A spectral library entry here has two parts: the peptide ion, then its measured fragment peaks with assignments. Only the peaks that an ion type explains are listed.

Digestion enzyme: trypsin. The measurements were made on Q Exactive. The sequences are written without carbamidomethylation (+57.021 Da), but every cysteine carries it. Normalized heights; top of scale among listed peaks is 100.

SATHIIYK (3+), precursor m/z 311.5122
1) 110.07=100% immonium H
2) 129.10=79% y1-H2O
3) 130.09=65% y1-NH3
4) 136.08=96% immonium Y
5) 147.11=67% y1
6) 159.08=11% b2
7) 199.18=14% internal-II-CO
8) 211.12=9% internal-TH-CO
9) 221.10=13% internal-TH-H2O
10) 223.16=34% internal-HI-CO
11) 227.18=12% internal-II
12) 239.11=59% internal-TH
13) 251.15=28% internal-HI
14) 334.19=6% internal-THI-H2O
15) 352.20=48% internal-THI
16) 364.23=21% internal-HII
17) 379.17=6% b4-H2O
18) 423.25=26% y7 2+
19) 465.28=6% internal-THII
20) 536.34=25% y4
21) 673.40=55% y5
22) 774.45=15% y6
How sure: high

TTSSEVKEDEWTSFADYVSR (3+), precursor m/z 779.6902
1) 175.11=14% a2
2) 175.12=7% y1
3) 185.09=6% b2-H2O
4) 203.10=11% b2
5) 262.15=6% y2
6) 286.10=6% internal-SSE-H2O
7) 304.11=6% internal-SSE
8) 361.22=5% y3
9) 506.21=4% b5
10) 524.28=52% y4
11) 639.31=37% y5
12) 710.35=75% y6
13) 857.42=56% y7
14) 926.44=6% y8-H2O
15) 944.45=100% y8
16) 977.44=8% b9
17) 1027.48=5% y9-H2O
18) 1045.50=62% y9
19) 1106.49=30% b10
20) 1231.57=16% y10
21) 1292.56=9% b11
22) 1360.62=8% y11
23) 1475.65=11% y12
24) 1586.68=4% y13-H2O
25) 1604.70=7% y13
26) 1605.69=8% y13 iso1
27) 1732.77=11% y14
28) 2134.95=11% y18
How sure: high

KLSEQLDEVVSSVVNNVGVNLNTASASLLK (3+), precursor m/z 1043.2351
1) 229.09=4% internal-NN
2) 260.20=4% y2
3) 328.16=8% internal-VNN
4) 460.31=5% y4
5) 472.24=2% b8 2+
6) 618.38=8% y6
7) 689.42=2% y7
8) 698.87=4% b13-H2O 2+
9) 790.47=10% y8
10) 814.43=9% b7
11) 862.94=2% b16-NH3 2+
12) 887.48=2% y9-NH3
13) 904.51=25% y9
14) 943.47=21% b8
15) 1017.60=16% y10
16) 1113.61=3% y11-H2O
17) 1131.64=38% y11
18) 1141.61=48% b10
19) 1228.63=6% b11
20) 1230.70=5% y12
21) 1270.70=7% y13-NH3
22) 1287.73=100% y13
23) 1297.67=19% b12-H2O
24) 1315.67=5% b12
25) 1386.80=9% y14
26) 1396.73=8% b13-H2O
27) 1414.73=12% b13
28) 1500.83=3% y15
29) 1513.80=5% b14
30) 1614.88=9% y16
31) 1840.96=10% b17
How sure: high

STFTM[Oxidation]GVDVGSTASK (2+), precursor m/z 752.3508
1) 129.10=52% y1-H2O
2) 130.09=12% y1-NH3
3) 147.11=29% y1
4) 161.09=12% a2
5) 171.08=40% b2-H2O
6) 189.09=20% b2
7) 221.13=17% internal-TF-CO
8) 234.14=42% y2
9) 249.12=27% internal-TF
10) 305.18=30% y3
11) 318.15=36% b3-H2O
12) 406.23=22% y4
13) 493.26=25% y5
14) 550.28=76% y6
15) 649.35=55% y7
16) 764.37=90% y8
17) 863.44=21% y9
18) 920.46=100% y10
19) 1168.55=21% y12
How sure: high